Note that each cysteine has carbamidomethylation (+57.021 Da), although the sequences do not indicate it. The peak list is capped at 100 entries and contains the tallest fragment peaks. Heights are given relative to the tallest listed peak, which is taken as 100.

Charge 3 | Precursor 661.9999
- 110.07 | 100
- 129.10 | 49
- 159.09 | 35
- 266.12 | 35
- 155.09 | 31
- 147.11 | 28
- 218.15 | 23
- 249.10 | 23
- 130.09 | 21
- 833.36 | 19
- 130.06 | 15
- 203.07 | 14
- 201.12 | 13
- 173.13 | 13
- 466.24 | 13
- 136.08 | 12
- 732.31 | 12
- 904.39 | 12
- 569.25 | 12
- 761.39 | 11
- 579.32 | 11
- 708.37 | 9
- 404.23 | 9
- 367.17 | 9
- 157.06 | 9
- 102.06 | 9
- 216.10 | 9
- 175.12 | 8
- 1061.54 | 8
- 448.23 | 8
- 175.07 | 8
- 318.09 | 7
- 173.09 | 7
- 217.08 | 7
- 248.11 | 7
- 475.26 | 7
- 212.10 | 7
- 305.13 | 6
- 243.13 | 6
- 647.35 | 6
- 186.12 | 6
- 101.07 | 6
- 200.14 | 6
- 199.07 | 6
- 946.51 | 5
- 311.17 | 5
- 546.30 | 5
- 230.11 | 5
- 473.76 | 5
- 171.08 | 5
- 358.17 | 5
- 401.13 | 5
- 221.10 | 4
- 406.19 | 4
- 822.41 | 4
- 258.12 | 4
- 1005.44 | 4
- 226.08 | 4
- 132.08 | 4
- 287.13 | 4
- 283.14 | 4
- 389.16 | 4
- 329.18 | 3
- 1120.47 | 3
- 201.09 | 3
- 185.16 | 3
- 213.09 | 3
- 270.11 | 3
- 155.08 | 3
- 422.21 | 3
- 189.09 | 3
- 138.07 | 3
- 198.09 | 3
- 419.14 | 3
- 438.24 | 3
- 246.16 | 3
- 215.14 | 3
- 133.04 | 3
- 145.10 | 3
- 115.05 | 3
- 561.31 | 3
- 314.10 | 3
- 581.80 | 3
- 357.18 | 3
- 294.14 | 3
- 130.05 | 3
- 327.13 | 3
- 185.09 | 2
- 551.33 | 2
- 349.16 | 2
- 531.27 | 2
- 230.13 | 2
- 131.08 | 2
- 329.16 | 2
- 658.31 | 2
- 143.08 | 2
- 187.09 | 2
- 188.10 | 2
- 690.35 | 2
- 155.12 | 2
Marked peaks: 147.11: y1 +K, 218.15: y2 +A, 404.23: y3 +W, 475.26: y4 +A, 546.30: y5 +A, 647.35: y6 +T, 761.39: y7 +N, 946.51: y9 +GK, 473.76: y9^2, 1061.54: y10 +N[Deamidated], 531.27: y10^2, 581.80: y11^2 +T, 266.12: b2 +HQ, 367.17: b3 +T, 466.24: b4 +V, 579.32: b5 +L, 708.37: b6 +E, 822.41: b7 +N, 129.10: y1-18, 130.09: y1-17, 200.14: y2-18, 201.12: y2-17, 248.11: b2-18, 249.10: b2-17, 349.16: b3-18, 448.23: b4-18, 561.31: b5-18, 690.35: b6-18, 438.24: a4, 551.33: a5, 143.08: int(AA), 145.10: int(TA-28), 155.08: int(TA-18), 173.09: int(TA), 186.12: int(GK), 188.10: int(NT-28), 189.09: int(TN[Deamidated]-28), 198.09: int(NT-18), 199.07: int(TN[Deamidated]-18), 212.10: int(QT-18), 215.14: int(LE-28), 216.10: int(NT), 217.08: int(TN[Deamidated]), 230.11: int(QT), 230.13: int(AW-28), 243.13: int(LE), 258.12: int(AW), 287.13: int(NTA), 311.17: int(QTV-18), 329.16: int(AAW), 329.18: int(QTV), 357.18: int(LEN), 358.17: int(NTAA), 101.07: imm(Q), 102.06: imm(E), 110.07: imm(H), 159.09: imm(W)
Candidate: HQTVLENTN[Deamidated]GKNTAAWAK (high, 99%)
Modifications: deamidation on N9
Chemical formula: C85H134N26O29
Precursor mass error: -1.6 ppm
Cleavages seen: 15 of 17
Measured neutral mass: 1982.978 Da
Order taken from the database: H1-Q2, G10-K11

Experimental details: The biological source of the sample is Rattus norvegicus. The study defines the protein composition of scent marks deposited by female rats and compares it with voided urine and clitoral gland extracts to identify the tissue origin of scent proteins. Samples come from Brown Norway and Wistar Han laboratory females and from wild-caught females, and were analysed by label-free quantitative proteomics. Recorded for this sample: method: nanoLC-MS/MS, data-dependent acquisition, label-free. Digested with trypsin.